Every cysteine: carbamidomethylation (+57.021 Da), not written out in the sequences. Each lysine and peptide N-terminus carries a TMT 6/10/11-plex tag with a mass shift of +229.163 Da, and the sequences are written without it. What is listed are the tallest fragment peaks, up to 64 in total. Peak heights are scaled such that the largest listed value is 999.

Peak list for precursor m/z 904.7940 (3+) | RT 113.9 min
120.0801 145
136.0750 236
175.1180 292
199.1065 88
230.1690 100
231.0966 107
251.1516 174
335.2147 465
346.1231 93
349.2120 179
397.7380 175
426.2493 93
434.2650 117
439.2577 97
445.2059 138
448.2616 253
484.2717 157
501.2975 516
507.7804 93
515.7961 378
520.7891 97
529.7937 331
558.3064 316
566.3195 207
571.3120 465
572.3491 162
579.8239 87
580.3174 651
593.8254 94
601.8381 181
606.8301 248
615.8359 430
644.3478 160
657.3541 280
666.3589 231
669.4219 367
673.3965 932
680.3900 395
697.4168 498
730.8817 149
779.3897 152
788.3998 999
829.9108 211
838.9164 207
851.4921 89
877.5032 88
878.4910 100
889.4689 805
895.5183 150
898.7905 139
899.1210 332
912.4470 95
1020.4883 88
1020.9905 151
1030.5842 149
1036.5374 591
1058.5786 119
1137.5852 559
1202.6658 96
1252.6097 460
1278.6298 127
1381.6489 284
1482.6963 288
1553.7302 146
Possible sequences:
1) RDPVPTYTATEDTFTDTANLVR (prob. 0.99)
Elemental formula: C115[13C]4H187N30[15N]O41 | Monoisotopic mass: 2711.3605 Da | Precursor error: -0.1 ppm | Matched intensity: 84% | Bonds covered: 15 of 21 | Source protein: EGF-like domain-containing protein (LRP2, A0ABI8A380) | Residues: 4625-4646 | Protein's organism: Felis catus | Observed mass: 2711.360 Da | Order not fixed by the main ion series: R1-D2, P3-V4, T15-D16, A18-V21
Peak annotations: 788.3998 = b12++, 673.3965 = y6, 889.4689 = y8, 580.3174 = b8++, 1036.5374 = y9, 1137.5852 = y10, 501.2975 = b2, 697.4168 = b4, 571.3120 = b8-H2O++, 1252.6097 = y11, 615.8359 = b9++, 680.3900 = b4-NH3, 669.4219 = a4, 899.1210 = prec-NH3+++, 529.7937 = b7++, 175.1180 = y1, 1482.6963 = y13, 1381.6489 = y12, 657.3541 = b10-H2O++, 448.2616 = b6++, 606.8301 = b9-H2O++, 136.0750 = imm. Y, 666.3589 = b10++, 829.9108 = b13-H2O++, 838.9164 = b13++, 349.2120 = b4++, 397.7380 = b5++, 251.1516 = b2++, 572.3491 = y5, 484.2717 = b2-NH3, 779.3897 = b12-H2O++, 1020.9905 = b16++ iso1, 895.5183 = b6, 1030.5842 = a7, 730.8817 = b11++, 1553.7302 = y14, 120.0801 = imm. F, 898.7905 = prec-H2O+++, 1058.5786 = b7, 231.0966 = int(TE), 230.1690 = tag ion, 878.4910 = b6-NH3, 439.2577 = b6-H2O++, 520.7891 = b7-H2O++, 912.4470 = b14++, 346.1231 = int(TED), 1020.4883 = b16++, 199.1065 = int(PT), 877.5032 = b6-H2O

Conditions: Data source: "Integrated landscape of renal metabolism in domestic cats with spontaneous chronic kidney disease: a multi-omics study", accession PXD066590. The sample was taken from Felis catus. The sample: material: kidney cortex. Peptides were generated by digestion with trypsin. Run on Orbitrap Fusion Lumos.